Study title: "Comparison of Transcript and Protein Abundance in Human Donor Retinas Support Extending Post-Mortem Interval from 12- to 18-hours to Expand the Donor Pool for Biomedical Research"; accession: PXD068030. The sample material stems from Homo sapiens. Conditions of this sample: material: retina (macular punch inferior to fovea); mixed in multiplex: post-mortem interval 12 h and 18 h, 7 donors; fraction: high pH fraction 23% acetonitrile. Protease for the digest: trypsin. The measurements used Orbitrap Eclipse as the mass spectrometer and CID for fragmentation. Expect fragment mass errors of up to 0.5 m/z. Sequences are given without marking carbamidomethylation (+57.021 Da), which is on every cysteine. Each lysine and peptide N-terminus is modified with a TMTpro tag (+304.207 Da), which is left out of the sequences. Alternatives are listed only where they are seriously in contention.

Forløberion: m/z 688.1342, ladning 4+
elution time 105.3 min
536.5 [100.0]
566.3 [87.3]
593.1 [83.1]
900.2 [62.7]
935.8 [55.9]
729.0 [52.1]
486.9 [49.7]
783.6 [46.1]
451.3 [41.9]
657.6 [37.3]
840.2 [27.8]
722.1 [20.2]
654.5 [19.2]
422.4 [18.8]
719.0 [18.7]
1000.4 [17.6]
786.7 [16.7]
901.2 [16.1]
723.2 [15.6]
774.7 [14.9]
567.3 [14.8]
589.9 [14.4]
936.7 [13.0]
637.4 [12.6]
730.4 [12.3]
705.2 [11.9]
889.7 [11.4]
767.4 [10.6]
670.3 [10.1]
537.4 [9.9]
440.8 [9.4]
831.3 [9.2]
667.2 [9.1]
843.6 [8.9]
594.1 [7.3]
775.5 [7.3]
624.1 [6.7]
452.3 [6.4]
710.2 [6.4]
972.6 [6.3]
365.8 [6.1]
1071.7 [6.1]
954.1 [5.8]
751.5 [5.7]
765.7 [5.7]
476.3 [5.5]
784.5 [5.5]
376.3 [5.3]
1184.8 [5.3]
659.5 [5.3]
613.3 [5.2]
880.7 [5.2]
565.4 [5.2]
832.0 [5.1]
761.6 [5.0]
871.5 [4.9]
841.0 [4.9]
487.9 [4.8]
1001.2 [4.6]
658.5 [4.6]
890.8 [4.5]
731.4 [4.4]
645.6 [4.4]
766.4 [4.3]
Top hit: VAIAALEVLEEENLAENADK
Probability correct: 0.99
Elemental formula: C108[13C]14H203N25[15N]4O41
Monoisotopic mass: 2748.5042 Da
Intensity explained: 75%
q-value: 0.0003
Protein's organism: Homo sapiens
Precursor neutral mass: 2748.508 Da
Order taken from the database: V1-A4, N13-L14
What each peak is: [(536.5, "b(8)²⁺"), (566.3, "y(2)"), (593.1, "b(9)²⁺"), (900.2, "b(14)²⁺"), (935.8, "b(15)²⁺"), (486.9, "b(7)²⁺"), (783.6, "y(11)²⁺"), (451.3, "y(1)"), (657.6, "b(10)²⁺"), (840.2, "y(12)²⁺"), (722.1, "b(11)²⁺"), (654.5, "y(9)²⁺"), (422.4, "b(6)²⁺"), (719.0, "y(10)²⁺"), (1000.4, "b(16)²⁺"), (786.7, "b(12)²⁺"), (567.3, "y(2) M+1"), (589.9, "y(8)²⁺"), (637.4, "y(3)"), (730.4, "b(5)"), (889.7, "y(13)²⁺"), (440.8, "y(5)²⁺"), (843.6, "b(13)²⁺ or b(6)"), (452.3, "y(1) M+1"), (972.6, "b(7)"), (1071.7, "b(8)"), (954.1, "y(14)²⁺"), (751.5, "y(4)"), (476.3, "y(6)²⁺"), (1184.8, "b(9)"), (659.5, "b(4)"), (731.4, "b(5) M+1")]